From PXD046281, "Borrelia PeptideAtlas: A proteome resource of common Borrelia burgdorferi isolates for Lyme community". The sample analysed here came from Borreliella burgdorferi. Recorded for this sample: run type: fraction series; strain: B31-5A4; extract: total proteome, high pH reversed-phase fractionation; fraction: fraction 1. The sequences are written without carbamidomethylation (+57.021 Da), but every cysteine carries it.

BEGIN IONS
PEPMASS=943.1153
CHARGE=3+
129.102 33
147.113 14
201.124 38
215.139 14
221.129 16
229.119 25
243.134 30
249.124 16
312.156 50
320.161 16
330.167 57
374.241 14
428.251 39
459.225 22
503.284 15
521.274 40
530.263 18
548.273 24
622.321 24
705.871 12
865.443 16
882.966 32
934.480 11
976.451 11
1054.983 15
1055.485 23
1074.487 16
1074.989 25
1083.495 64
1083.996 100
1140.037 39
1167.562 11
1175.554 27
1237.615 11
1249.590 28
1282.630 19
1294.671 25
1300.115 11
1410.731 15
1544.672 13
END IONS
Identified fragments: no assignments
Call: unknown
Neutral mass: 2826.324 Da